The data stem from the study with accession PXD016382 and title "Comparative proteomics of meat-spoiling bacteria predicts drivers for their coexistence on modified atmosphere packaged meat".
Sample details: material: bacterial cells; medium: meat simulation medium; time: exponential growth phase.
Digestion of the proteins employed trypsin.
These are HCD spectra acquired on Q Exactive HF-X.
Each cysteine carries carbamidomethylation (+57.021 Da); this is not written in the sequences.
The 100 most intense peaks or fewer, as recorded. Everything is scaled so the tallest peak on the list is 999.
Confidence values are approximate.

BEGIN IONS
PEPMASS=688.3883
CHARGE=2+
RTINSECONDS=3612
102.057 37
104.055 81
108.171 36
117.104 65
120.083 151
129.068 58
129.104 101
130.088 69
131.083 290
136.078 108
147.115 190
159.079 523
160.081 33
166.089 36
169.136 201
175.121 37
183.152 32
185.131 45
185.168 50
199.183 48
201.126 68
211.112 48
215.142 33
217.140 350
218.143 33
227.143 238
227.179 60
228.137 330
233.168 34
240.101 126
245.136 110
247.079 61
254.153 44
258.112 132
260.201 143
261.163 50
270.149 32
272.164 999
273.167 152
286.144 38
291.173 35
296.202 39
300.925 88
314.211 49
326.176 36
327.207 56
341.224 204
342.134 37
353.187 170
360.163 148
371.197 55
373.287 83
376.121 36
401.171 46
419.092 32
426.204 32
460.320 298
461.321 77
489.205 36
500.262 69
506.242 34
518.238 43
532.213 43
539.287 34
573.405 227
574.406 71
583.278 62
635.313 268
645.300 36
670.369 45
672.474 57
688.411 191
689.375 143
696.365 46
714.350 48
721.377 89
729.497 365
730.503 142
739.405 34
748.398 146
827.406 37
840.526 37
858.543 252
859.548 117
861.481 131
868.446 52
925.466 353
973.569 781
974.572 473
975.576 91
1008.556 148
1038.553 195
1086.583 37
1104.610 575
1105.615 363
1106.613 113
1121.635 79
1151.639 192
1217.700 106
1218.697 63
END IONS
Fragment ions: 147.115 is y1; 260.201 is y2; 373.287 is y3; 460.320 is y4; 573.405 is y5; 672.474 is y6; 729.497 is y7; 858.543 is y8; 973.569 is y9; 1104.610 is y10; 1217.700 is y11; 159.079 is b2; 272.164 is b3; 518.238 is b5; 129.104 is y1-H2O; 130.088 is y1-NH3; 840.526 is y8-H2O; 254.153 is b3-H2O; 131.083 is a2; 185.131 is internal-AL; 199.183 is internal-LL-CO; 201.126 is internal-IS; 217.140 is internal-LM-CO; 227.179 is internal-LL; 245.136 is internal-LM; 247.079 is internal-MD; 286.144 is internal-EGV; 296.202 is internal-ISL-H2O; 314.211 is internal-ISL; 360.163 is internal-LMD; 376.121 is internal-MDE; 401.171 is internal-DEGV; 489.205 is internal-LMDE; 102.057 is E immonium; 104.055 is M immonium; 160.081 is b2+i; 218.143 is internal-LM-CO+i; 273.167 is b3+i; 461.321 is y4+i; 574.406 is y5+i; 730.503 is y7+i; 859.548 is y8+i; 974.572 is y9+i; 975.576 is y9+2i; 1105.615 is y10+i; 1106.613 is y10+2i; 1218.697 is y11+i
Potential peptides:
1. SALMDEGVISLLK - very strong
PTMs: none | Elemental formula: C60H106N14O20S | Matched intensity: 62% | Bonds covered: 11 of 12 | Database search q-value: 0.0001 | Observed mass: 1374.762 Da | Residues the ladder does not order: S1-A2